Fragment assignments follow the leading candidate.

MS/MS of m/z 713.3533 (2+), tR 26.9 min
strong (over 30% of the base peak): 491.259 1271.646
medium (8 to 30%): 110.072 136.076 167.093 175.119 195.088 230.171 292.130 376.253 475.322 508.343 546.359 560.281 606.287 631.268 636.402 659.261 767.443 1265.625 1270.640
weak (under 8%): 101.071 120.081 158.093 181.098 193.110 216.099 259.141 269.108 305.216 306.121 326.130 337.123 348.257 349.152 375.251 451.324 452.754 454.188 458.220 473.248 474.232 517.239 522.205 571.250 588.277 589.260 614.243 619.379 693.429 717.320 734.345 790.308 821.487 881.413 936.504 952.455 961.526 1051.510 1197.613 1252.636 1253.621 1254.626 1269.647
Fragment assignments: 136.076 = immonium Y | 110.072 = immonium H | 508.343 = y2 | 767.443 = y4 | 659.261 = b5 | 636.402 = y3 | 631.268 = a5 | 619.379 = y3-NH3 | 305.216 = cleaved tag | 522.205 = b4 | 101.071 = immonium Q | 349.152 = int YQG | 451.324 = y1 | 1252.636 = y8 | 790.308 = b6 | 337.123 = b2 | 961.526 = y6 | 326.130 = int GHM | 454.188 = int QGHM | 452.754 = y5^2
Proposed peptide: [Acetyl]-MYQGHMQGK[TMTpro]
P(correct): 99%
Modifications: acetylation on the N-terminus and a TMTpro tag on K9 | Chemical formula: C55[13C]7H97N15[15N]2O17S2 | Theoretical neutral mass: 1424.6865 Da | Mass error: +3.9 ppm | Bond coverage: 8 of 8 | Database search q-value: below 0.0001 | From protein: PEX5-related protein (Pex5l, F8SLP8) | Residues: 1-9 | Precursor neutral mass: 1424.692 Da | Order not shown by the fragments: none

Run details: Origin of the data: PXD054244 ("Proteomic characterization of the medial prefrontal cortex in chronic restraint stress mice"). The sample was taken from Mus musculus. Enzyme: trypsin. Mass spectrometer: Orbitrap Fusion Lumos.